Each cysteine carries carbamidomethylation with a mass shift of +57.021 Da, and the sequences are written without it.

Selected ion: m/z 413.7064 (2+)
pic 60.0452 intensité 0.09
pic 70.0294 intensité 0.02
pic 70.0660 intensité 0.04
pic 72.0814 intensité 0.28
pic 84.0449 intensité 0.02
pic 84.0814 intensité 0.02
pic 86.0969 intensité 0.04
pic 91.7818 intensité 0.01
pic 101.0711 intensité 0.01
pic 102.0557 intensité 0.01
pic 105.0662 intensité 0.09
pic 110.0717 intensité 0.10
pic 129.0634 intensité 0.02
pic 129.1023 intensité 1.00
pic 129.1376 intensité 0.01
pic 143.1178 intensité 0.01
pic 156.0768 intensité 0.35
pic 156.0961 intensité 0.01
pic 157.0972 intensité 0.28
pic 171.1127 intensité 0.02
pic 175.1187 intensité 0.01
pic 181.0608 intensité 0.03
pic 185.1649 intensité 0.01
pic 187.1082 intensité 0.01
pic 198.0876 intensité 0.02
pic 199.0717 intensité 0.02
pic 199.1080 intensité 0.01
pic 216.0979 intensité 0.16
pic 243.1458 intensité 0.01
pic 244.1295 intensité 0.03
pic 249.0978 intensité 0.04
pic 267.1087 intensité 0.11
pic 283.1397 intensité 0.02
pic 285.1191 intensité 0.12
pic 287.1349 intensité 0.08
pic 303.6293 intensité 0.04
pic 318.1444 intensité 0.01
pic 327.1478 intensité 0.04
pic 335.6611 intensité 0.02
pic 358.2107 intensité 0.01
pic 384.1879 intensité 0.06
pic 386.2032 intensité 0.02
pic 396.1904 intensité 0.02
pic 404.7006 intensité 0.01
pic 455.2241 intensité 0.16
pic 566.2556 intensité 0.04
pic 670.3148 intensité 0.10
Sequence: GVSQAVEH (almost certain)
Modifications: none
Theoretical neutral mass: 825.3981 Da
Error: +0.2 ppm
Matched intensity: 87%
Cleavage: one end was not made by the enzyme
Stretches of unproven order: G1-V2
Interpreted peaks: imm(S) = 60.05, imm(V) = 72.08, imm(E-H2O) = 84.04, imm(Q) = 101.07, imm(E) = 102.06, imm(H) = 110.07, a2 = 129.10, int AV-CO = 143.12, y1 = 156.08, b2 = 157.10, int AV = 171.11, int VS = 187.11, int SQ-H2O = 198.09, int SQ = 216.10, b3 = 244.13, y2-H2O = 267.11, y5-H2O(2+) = 283.14, y2 = 285.12, int SQA = 287.13, y6-NH3(2+) = 327.15, y6(2+) = 335.66, y3 = 384.19, int VSQA = 386.20, precursor-H2O(2+) = 404.70, y4 = 455.22, y5-NH3 = 566.26, y6 = 670.31

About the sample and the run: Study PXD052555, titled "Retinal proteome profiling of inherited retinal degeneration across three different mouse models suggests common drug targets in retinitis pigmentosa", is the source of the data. The sample derives from Mus musculus. The sample: material: retina; genotype: wild type; health: healthy; time: postnatal day 38; setting: dark rearing to postnatal day 28, then cyclic light rearing for 9 days; sex: male. The protease used was trypsin. Run on Q Exactive, fragmented with HCD.